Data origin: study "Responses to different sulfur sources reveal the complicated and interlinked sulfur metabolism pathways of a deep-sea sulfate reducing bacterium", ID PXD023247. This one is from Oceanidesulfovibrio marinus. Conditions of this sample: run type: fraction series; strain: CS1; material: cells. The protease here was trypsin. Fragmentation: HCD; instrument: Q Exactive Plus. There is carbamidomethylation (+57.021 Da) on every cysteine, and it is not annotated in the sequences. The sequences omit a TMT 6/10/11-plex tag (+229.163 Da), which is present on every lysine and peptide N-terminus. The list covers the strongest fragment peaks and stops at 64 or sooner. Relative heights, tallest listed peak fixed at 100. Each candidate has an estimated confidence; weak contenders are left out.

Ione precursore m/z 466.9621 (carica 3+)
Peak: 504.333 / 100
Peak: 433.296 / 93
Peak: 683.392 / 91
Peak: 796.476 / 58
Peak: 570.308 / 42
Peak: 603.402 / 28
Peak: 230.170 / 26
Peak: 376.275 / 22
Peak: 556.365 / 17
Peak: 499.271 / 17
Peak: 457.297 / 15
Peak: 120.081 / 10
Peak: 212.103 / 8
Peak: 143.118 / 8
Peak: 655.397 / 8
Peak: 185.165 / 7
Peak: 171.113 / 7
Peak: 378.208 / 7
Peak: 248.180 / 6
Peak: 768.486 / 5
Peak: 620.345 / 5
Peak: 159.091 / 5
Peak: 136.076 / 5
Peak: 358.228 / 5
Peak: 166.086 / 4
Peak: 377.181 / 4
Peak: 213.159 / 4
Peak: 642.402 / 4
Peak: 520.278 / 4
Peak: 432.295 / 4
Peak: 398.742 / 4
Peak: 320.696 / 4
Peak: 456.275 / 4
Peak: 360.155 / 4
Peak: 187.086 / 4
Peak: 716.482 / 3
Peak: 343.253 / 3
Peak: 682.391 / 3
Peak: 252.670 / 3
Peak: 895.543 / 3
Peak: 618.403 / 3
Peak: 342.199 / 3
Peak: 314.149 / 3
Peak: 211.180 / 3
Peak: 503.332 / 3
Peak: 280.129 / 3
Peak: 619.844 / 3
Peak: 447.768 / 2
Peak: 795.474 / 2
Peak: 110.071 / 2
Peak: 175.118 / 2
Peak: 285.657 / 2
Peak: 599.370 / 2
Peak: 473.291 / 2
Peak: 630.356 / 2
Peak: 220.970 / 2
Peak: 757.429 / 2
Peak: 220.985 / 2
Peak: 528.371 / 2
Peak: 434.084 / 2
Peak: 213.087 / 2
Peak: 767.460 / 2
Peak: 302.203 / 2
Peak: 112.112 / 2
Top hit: PGDALLVAGK
Probability: 0.99
Competing matches: none
Modified residues: only the fixed ones; Molecular formula: C58[13C]8H113N13[15N]2O17; Calculated mass: 1397.8648 Da; Cleavages seen: 7 of 9; Organism: Oceanidesulfovibrio marinus
Peak identities: int(VA-CO) = 143.118, int(VA) = 171.113, int(LV-CO) = 185.165, int(LV) = 213.159, tag ion = 230.170, y3^2 = 252.670, y4^2 = 302.203, y1 = 376.275, y2 = 433.296, b3 = 499.271, y3 = 504.333, b4 = 570.308, y4 = 603.402, a5 = 655.397, b5 = 683.392, y5 = 716.482, b6 = 796.476, b7 = 895.543